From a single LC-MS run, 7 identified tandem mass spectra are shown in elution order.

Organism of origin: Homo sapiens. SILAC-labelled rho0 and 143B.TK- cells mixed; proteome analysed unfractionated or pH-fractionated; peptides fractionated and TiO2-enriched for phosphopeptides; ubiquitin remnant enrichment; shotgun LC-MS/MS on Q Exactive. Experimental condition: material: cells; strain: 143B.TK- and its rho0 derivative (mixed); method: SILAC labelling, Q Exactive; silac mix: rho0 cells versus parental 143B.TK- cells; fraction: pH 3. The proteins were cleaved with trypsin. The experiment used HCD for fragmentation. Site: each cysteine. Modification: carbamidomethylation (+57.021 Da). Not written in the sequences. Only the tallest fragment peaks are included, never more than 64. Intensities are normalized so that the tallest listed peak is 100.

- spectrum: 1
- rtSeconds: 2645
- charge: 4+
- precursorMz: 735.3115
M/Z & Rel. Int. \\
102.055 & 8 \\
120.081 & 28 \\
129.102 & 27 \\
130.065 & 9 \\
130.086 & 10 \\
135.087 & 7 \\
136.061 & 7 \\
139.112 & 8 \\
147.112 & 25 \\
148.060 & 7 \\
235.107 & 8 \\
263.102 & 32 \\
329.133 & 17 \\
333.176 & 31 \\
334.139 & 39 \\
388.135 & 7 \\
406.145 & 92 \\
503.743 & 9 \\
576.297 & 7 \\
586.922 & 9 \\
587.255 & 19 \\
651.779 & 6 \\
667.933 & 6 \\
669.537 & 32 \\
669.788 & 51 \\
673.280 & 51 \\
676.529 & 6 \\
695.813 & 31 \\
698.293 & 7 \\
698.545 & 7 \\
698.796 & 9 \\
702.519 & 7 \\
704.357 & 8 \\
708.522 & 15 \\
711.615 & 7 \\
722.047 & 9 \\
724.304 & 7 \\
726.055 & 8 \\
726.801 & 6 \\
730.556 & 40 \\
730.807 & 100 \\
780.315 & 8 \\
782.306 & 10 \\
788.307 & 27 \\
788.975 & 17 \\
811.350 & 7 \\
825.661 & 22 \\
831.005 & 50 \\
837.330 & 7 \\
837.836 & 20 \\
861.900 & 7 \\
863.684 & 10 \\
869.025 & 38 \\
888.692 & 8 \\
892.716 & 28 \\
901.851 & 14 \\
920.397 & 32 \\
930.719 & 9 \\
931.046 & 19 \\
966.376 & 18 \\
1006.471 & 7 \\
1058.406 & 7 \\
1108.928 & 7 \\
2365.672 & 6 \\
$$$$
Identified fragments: 147.112 y1; 333.176 y3; 576.297 y5; 704.357 y6; 1006.471 y9; 503.743 y9++; 811.350 y14++; 586.922 y15+++; 673.280 y18+++; 788.307 y21+++; 831.005 y22+++; 651.779 y23++++; 669.537 y24++++; 930.719 y25+++; 698.293 y25++++; 263.102 b2; 334.139 b3; 920.397 b8; 780.315 b14++; 837.330 b15++; 901.851 b16++; 966.376 b17++; 711.615 b19+++; 869.025 b23+++; 931.046 b25+++; 129.102 y1-H2O; 130.086 y1-NH3; 1058.406 b19-NH3++; 1108.928 b20-NH3++; 235.107 a2; 730.556 precursor-H2O++++; 730.807 precursor-NH3++++; 102.055 imm E; 120.081 imm F; 587.255 y15+++ isotope; 669.788 y24++++ isotope; 698.545 y25++++ isotope; 698.796 y25++++ 2nd isotope; 837.836 b15++ isotope
Candidates, best first:
#1 FDALKDDDSGDHDQNEENSTQKDGEK at M+1 [90%]
Molecular formula: C117H177N35O54
Protein: Eukaryotic translation initiation factor 4E type 2 (EIF4E2, O60573)

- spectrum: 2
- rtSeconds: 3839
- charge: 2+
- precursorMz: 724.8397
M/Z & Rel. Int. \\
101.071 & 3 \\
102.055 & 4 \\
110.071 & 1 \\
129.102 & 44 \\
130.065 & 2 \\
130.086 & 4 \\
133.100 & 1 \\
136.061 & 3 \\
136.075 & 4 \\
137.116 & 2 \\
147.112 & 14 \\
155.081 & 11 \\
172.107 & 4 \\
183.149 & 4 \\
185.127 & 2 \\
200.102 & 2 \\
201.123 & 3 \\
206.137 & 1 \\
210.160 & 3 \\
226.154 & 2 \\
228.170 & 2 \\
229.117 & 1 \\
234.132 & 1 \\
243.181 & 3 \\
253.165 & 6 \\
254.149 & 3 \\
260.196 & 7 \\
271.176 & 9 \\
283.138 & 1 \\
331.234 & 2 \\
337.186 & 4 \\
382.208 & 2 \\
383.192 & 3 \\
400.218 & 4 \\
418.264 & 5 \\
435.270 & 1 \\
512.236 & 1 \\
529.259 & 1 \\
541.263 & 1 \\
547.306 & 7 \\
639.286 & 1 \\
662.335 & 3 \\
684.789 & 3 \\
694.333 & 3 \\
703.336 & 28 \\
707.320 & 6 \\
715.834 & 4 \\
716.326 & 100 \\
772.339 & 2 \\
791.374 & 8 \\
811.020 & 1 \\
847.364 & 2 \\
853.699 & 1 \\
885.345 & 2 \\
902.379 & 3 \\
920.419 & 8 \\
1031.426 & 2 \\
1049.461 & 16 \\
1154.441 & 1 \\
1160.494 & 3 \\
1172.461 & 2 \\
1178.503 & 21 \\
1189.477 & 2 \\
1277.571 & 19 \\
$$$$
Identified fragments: 147.112 y1; 260.196 y2; 331.234 y3; 418.264 y4; 547.306 y5; 662.335 y6; 791.374 y7; 920.419 y8; 1049.461 y9; 1178.503 y10; 1277.571 y11; 639.286 y11++; 172.107 b1; 271.176 b2; 400.218 b3; 529.259 b4; 902.379 b7; 1189.477 b10; 129.102 y1-H2O; 130.086 y1-NH3; 1160.494 y10-H2O; 253.165 b2-H2O; 254.149 b2-NH3; 382.208 b3-H2O; 383.192 b3-NH3; 512.236 b4-NH3; 885.345 b7-NH3; 1172.461 b10-NH3; 243.181 a2; 715.834 precursor-H2O++; 716.326 precursor-NH3++; 185.127 AL internal; 201.123 VE-CO internal; 229.117 VE internal; 102.055 imm E
Candidates, best first:
#1 [Carbamyl]-KVEEEEDESALK [99%]
Molecular formula: C59H97N15O27
Mass error: -2.1 ppm
Protein: DNA replication licensing factor MCM6 (MCM6, Q14566)

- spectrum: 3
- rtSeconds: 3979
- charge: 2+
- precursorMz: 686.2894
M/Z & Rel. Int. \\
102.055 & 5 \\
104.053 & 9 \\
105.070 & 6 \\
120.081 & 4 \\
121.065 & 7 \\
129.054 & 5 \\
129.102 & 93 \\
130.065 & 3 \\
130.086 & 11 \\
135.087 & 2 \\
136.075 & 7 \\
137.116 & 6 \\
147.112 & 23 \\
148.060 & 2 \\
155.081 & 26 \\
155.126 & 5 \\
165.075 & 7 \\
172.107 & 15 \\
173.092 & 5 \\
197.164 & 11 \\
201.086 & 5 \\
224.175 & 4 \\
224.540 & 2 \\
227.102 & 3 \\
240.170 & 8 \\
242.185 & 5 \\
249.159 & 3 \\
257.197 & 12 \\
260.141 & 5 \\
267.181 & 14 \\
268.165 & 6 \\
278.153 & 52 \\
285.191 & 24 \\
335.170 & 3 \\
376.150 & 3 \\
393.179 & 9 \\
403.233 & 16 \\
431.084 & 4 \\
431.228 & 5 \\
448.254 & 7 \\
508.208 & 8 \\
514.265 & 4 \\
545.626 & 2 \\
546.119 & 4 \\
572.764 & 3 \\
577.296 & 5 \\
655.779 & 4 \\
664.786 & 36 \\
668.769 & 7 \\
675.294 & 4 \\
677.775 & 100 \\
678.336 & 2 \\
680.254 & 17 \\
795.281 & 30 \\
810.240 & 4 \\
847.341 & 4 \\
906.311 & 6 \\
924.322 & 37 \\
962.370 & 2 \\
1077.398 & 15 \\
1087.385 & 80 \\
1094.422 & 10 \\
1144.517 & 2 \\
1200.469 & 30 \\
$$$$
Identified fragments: 147.112 y1; 278.153 y2; 393.179 y3; 508.208 y4; 680.254 y6; 795.281 y7; 924.322 y8; 1087.385 y9; 1200.469 y10; 172.107 b1; 285.191 b2; 448.254 b3; 577.296 b4; 1094.422 b9; 129.102 y1-H2O; 130.086 y1-NH3; 260.141 y2-H2O; 376.150 y3-NH3; 906.311 y8-H2O; 267.181 b2-H2O; 268.165 b2-NH3; 431.228 b3-NH3; 675.294 b5-NH3; 847.341 b7-NH3; 962.370 b8-NH3; 1077.398 b9-NH3; 257.197 a2; 677.775 precursor-NH3++; 102.055 imm E; 104.053 imm M; 136.075 imm Y
Candidates, best first:
#1 [Carbamyl]-KIYEDGDDDMK [99%]
Molecular formula: C56H86N14O24S
Mass error: -1.3 ppm
Protein: Calcyclin-binding protein (CACYBP, Q9HB71)

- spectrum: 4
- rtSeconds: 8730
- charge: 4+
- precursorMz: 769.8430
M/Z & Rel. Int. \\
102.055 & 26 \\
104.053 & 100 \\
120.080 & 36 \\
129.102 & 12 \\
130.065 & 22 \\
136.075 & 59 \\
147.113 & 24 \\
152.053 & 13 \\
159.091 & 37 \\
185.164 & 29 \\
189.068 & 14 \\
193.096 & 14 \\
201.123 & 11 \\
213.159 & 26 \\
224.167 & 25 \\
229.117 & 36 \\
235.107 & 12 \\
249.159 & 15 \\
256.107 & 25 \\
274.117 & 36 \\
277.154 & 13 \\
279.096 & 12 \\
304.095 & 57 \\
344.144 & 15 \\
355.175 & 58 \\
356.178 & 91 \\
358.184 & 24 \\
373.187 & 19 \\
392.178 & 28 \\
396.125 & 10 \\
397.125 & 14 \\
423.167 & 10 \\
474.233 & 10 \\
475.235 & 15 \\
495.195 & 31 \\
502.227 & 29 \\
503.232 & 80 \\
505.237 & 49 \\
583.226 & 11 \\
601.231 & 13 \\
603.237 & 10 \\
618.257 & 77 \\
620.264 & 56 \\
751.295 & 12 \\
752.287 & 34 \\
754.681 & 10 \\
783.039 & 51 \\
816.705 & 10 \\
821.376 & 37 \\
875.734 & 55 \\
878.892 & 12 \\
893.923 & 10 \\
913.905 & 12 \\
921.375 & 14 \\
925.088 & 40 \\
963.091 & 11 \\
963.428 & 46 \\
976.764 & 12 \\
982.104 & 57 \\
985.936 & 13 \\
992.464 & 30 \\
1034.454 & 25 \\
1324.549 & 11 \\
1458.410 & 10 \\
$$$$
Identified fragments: 147.113 y1; 992.464 y17++; 783.039 y20+++; 821.376 y21+++; 875.734 y22+++; 963.091 y24+++; 982.104 y25+++; 189.068 b2; 304.095 b3; 129.102 y1-H2O; 102.055 imm E; 104.053 imm M; 120.080 imm F; 136.075 imm Y; 963.428 y24+++ isotope
Candidates, best first:
#1 MGDFYDPEHPTPEEEENEAKIENVQK at M+1 [85%]
Molecular formula: C132H195N33O50S
Protein: Histone-lysine N-methyltransferase SETD2 (SETD2, Q9BYW2)

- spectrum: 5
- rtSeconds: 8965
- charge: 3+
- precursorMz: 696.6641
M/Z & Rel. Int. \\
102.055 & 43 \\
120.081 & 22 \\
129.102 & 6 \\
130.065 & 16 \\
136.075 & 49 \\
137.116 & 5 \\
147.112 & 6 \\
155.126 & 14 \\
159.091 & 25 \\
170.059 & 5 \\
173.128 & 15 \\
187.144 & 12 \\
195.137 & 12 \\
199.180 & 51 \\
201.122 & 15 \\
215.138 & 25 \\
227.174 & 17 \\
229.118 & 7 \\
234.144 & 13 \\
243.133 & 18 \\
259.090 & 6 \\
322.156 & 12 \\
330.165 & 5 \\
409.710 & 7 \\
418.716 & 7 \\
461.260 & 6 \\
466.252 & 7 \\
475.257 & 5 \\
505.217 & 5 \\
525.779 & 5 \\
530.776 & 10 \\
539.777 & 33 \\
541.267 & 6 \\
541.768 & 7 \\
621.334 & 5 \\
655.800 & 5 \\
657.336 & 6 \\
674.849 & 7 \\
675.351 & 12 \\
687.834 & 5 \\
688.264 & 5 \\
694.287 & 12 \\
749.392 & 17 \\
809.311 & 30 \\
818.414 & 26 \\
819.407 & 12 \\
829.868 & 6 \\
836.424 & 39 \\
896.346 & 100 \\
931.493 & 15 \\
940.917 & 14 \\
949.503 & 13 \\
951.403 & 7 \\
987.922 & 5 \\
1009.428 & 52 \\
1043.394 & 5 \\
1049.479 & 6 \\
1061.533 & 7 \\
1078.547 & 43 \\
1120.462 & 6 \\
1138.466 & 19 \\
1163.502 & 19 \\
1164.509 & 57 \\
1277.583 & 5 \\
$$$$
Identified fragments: 147.112 y1; 234.144 y2; 694.287 y6; 809.311 y7; 896.346 y8; 1009.428 y9; 505.217 y9++; 1138.466 y10; 621.334 b5; 749.392 b7; 836.424 b8; 418.716 b8++; 949.503 b9; 475.257 b9++; 1078.547 b10; 539.777 b10++; 129.102 y1-H2O; 1120.462 y10-H2O; 818.414 b8-H2O; 409.710 b8-H2O++; 931.493 b9-H2O; 466.252 b9-H2O++; 530.776 b10-H2O++; 173.128 SL-CO internal; 201.122 SL internal; 215.138 LE-CO internal; 243.133 LE internal; 330.165 SLE internal; 102.055 imm E
Candidates, best first:
#1 QLHLEGASLELSDDDTESK at M+1 [90%]
Molecular formula: C86H139N23O37
Protein: Myosin-10 (MYH10, P35580)

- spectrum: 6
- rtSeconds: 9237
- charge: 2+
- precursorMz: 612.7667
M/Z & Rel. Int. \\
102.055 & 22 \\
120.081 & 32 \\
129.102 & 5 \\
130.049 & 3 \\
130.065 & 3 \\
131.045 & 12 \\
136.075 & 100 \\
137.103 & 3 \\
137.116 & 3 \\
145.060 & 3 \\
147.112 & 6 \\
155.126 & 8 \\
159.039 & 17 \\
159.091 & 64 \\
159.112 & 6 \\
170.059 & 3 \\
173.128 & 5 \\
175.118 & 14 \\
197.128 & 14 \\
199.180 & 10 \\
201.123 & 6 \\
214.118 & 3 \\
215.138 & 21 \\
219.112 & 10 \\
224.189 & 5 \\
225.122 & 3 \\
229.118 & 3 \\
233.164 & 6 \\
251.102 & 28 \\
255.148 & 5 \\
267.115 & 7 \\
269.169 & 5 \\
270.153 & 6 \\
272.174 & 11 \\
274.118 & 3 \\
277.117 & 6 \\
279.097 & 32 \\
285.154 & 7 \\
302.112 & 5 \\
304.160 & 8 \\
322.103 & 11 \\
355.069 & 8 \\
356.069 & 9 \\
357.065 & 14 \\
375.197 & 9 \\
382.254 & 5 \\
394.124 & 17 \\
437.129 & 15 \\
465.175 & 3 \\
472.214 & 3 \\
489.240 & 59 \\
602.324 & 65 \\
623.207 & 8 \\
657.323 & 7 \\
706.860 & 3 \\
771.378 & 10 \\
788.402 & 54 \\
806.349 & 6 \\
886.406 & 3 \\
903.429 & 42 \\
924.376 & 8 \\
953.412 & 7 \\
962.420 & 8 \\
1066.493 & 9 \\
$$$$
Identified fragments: 175.118 y1; 304.160 y2; 375.197 y3; 489.240 y4; 602.324 y5; 788.402 y6; 903.429 y7; 1066.493 y8; 159.039 b1; 322.103 b2; 437.129 b3; 623.207 b4; 472.214 y4-NH3; 771.378 y6-NH3; 886.406 y7-NH3; 131.045 a1; 251.102 YD-CO internal; 274.118 DW-CO internal; 279.097 YD internal; 302.112 DW internal; 465.175 YDW internal; 102.055 imm E; 136.075 imm Y; 159.091 imm W
Candidates, best first:
#1 [Carbamyl]-DYDWINAER [99%]
Molecular formula: C53H73N15O19
Mass error: -1.5 ppm
Protein: Structural maintenance of chromosomes protein 2 (SMC2, O95347)

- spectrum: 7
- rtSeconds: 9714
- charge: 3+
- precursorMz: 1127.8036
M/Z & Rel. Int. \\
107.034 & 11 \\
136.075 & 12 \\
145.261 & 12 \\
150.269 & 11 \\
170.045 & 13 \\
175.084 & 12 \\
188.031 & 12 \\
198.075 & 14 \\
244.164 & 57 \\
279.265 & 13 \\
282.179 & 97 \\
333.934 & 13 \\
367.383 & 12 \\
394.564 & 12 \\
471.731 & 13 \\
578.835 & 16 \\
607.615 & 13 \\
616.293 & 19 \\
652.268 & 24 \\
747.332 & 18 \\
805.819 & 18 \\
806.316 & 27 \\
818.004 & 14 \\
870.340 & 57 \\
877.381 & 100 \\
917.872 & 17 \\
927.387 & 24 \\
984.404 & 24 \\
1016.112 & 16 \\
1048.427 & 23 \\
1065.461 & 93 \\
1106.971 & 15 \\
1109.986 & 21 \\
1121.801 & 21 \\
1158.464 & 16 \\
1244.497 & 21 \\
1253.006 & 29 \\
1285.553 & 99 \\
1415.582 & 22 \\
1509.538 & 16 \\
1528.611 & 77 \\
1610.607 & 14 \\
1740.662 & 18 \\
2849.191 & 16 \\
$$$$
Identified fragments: 244.164 y2; 616.293 y5; 747.332 y6; 1065.461 y9; 1285.553 y11; 1528.611 y13; 652.268 b5; 877.381 b7; 805.819 b14++; 870.340 b15++; 1048.427 b18++; 1158.464 b20++; 1244.497 b11-NH3; 917.872 b16-H2O++; 1121.801 precursor-NH3+++; 136.075 imm Y; 806.316 b14++ isotope
Candidates, best first:
#1 YTSHYPQPGDDGYEEINEGYGNFMEENPK at M+1 [90%]
Molecular formula: C148H202N36O54S
Protein: Solute carrier family 35 member G2 (SLC35G2, Q8TBE7)